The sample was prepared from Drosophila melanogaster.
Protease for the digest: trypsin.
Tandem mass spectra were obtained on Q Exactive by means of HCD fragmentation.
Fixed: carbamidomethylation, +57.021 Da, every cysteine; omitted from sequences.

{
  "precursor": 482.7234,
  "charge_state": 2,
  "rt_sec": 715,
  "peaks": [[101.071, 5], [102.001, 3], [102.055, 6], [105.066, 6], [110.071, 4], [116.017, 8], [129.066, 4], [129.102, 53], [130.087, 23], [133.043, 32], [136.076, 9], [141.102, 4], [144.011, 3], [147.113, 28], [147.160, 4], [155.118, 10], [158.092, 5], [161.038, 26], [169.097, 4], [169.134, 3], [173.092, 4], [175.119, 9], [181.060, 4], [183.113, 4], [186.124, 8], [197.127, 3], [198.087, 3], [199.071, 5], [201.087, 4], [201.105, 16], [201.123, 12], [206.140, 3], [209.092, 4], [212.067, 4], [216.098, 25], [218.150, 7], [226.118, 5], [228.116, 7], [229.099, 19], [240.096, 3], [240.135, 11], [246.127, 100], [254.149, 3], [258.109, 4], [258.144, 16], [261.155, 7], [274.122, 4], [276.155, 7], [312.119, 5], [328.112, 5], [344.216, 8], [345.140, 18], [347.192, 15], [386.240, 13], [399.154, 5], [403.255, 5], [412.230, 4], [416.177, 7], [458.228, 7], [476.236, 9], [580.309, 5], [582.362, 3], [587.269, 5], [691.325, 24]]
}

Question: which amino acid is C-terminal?
K, lysine.

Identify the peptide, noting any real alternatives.
CISQEAEK
Assignment confidence: 99%

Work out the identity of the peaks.
- 246.127: a2
- 129.102: y1-H2O
- 133.043: a1
- 147.113: y1
- 691.325: y6
- 130.087: y1-NH3
- 345.140: SQE internal
- 258.144: y2-H2O
- 347.192: y3
- 476.236: y4
- 276.155: y2
- 458.228: y4-H2O
- 416.177: SQEA internal
- 102.055: Imm-E
- 587.269: y5-NH3
- 101.071: Imm-Q
- 274.122: b2

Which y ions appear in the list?
y1, y2, y3, y4 and y6.